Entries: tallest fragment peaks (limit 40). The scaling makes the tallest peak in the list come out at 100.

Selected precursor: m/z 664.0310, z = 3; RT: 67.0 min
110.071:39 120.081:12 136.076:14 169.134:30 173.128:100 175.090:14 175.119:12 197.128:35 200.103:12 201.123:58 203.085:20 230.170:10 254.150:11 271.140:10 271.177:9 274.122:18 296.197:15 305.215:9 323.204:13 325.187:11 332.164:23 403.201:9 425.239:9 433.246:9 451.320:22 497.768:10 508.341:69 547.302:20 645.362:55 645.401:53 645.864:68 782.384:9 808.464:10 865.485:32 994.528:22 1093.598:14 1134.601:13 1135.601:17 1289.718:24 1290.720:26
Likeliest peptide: SIMAAAGVPVVEGYHGK[+304.2071] - high, 99%
Modifications: a TMTpro tag on K17
Theoretical neutral mass: 1989.0678 Da
Cleavages seen: 11 of 16
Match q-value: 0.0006
Protein match: Methylcrotonoyl-CoA carboxylase subunit alpha, mitochondrial (Mccc1, Q99MR8)
Order not shown by the fragments: S1-I2, A5-V8, P9-V10
Fragment annotation: 451.320: y1, 508.341: y2, 645.401: y3, 323.204: y3(2+), 808.464: y4, 865.485: y5, 433.246: y5(2+), 994.528: y6, 497.768: y6(2+), 1093.598: y7, 547.302: y7(2+), 1289.718: y9, 645.362: y9(2+), 201.123: b2, 332.164: b3, 403.201: b4, 173.128: a2, 169.134: internal VP-CO, 175.090: internal MA-CO, 197.128: internal VP, 200.103: internal AAG, 203.085: internal MA, 254.150: internal GVP, 271.140: internal AAAG, 274.122: internal MAA, 296.197: internal VPV, 325.187: internal AGVP, 425.239: internal PVVE, 110.071: immonium H, 136.076: immonium Y, 305.215: tag ion, 645.864: y9(2+) iso1, 1290.720: y9 iso1

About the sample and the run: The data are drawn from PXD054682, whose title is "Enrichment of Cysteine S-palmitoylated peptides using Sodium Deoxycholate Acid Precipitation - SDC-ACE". The study's record names Acyrthosiphon pisum and Mus musculus. Sample conditions: material: tissue membrane protein fraction (pooled TMT mix of six tissues); tmt channels: kidney, heart, brain, liver, brown adipose tissue, white adipose tissue (2 replicates each), tissue mixture; extract: SDC-ACE enriched de-palmitoylated peptides; method: TMTpro labelling, high pH RP fractionation, Orbitrap Exploris 480, HCD; fraction: high pH fraction 04. Enzyme used for proteolysis: trypsin. Precursor fragmentation: HCD.